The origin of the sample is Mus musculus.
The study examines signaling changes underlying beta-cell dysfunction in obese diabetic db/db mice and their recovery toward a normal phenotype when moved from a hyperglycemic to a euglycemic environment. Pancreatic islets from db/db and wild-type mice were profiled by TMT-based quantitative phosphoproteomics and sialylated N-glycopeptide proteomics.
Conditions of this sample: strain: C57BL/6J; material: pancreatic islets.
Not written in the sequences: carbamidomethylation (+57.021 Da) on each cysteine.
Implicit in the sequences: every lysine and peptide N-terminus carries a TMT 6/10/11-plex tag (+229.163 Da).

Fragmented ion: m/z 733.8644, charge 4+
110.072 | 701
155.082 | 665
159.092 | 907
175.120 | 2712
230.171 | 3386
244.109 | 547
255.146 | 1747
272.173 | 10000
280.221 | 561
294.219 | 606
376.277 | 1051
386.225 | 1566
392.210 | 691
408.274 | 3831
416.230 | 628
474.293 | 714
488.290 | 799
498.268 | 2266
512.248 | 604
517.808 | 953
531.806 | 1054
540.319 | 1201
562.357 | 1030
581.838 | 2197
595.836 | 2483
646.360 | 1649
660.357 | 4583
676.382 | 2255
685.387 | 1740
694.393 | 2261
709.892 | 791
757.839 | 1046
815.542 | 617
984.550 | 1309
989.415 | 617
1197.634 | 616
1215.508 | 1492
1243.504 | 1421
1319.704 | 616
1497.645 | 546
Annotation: 175.120 = y1 | 272.173 = y2 | 498.268 = y4 | 392.210 = y6++ | 757.839 = y13++ | 294.219 = b1++ | 815.542 = b3 | 408.274 = b3++ | 488.290 = b4++ | 531.806 = b5++ | 595.836 = b6++ | 1319.704 = b7 | 660.357 = b7++ | 709.892 = b8++ | 255.146 = y2-NH3 | 1497.645 = y13-NH3 | 155.082 = int PG | 512.248 = int REPE | 230.171 = whole tag
Match: KLN(+0.98)CSQEVPGSSQCDREPEPR (prob. 0.99)
Chemical formula: C114[13C]8H200N34[15N]2O43S2; Precursor error: +2.2 ppm; Intensity explained: 61%; Backbone bonds with an ion: 11 of 20; Protein match: Metallophosphoesterase 1 (Mppe1, Q80XL7); Measured neutral mass: 2931.428 Da; Stretches of unproven order: L2-N3, P9-D15, R16-E17, P18-E19